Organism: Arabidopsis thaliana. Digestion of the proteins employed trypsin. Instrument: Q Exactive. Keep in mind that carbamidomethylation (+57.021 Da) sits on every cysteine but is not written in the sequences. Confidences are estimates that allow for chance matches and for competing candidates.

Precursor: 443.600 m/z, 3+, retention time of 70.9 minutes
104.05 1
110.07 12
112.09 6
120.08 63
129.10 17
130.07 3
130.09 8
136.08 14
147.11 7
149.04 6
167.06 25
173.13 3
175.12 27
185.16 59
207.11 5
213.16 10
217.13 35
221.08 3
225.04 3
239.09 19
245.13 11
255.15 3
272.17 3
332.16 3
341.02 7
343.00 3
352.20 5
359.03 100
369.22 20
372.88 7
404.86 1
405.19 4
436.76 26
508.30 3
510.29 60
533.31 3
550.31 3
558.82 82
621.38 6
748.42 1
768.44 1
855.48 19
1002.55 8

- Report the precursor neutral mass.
  Evaluating 3 × (m/z − 1.00728) gives 1327.778 Da.

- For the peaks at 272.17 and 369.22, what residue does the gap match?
  The two peaks differ by 97.05; this matches proline (P), residue mass 97.05.

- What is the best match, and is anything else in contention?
  IVPFSFLRPPR
Probability: 99%

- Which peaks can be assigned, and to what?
  y1 +R = 175.12 | y2 +P = 272.17 | y3 +P = 369.22 | y7^2 = 436.76 | y8^2 +F = 510.29 | y9^2 +P = 558.82 | y9^3 = 372.88 | b2 +IV = 213.16 | y2-NH3 = 255.15 | y3-NH3 = 352.20 | y4-NH3 = 508.30 | y5-NH3 = 621.38 | y7-NH3 = 855.48 | y8-NH3 = 1002.55 | y9-NH3^2 = 550.31 | a2 = 185.16 | internal PF-CO = 217.13 | internal PF = 245.13 | internal PFS = 332.16 | internal PFSFLR = 748.42 | imm. R-NH3 = 112.09 | imm. F = 120.08